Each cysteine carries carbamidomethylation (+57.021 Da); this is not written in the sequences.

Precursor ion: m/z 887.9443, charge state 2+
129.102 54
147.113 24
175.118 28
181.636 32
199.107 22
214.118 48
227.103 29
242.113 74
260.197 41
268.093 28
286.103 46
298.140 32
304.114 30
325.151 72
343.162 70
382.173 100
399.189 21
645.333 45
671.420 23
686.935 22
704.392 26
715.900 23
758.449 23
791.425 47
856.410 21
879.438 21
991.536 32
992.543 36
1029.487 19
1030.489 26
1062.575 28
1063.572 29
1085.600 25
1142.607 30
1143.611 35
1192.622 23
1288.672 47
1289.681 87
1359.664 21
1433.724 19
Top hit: (fo)-GGVTGSPEASISGSKGDLK
Posterior probability: 85%
Mods: formylation on the N-terminus
Molecular formula: C73H123N21O30
Theoretical neutral mass: 1773.8745 Da
Mass error: -0.2 ppm
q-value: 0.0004
Protein: AHNAK nucleoprotein (Ahnak, E9Q616)
Location: 5499-5517
Interpreted peaks: y1-H2O 129.10; y1 147.11; int. PE-CO 199.11; a3 214.12; int. PE 227.10; b3 242.11; y2 260.20; int. PEA 298.14; b4-H2O 325.15; b4 343.16; b5-H2O 382.17; y7 704.39; y8 791.43; p-NH3²⁺ 879.44; y10 991.54; y10+i 992.54; y11 1062.58; y11+i 1063.57; y13 1288.67

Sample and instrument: This one is from Mus musculus. Conditions of this sample: material: keratinocytes; genotype: Cre-inducible TurboID-MAP3K1 transgenic. Protease used: trypsin. Spectra were recorded on Orbitrap Eclipse using HCD fragmentation.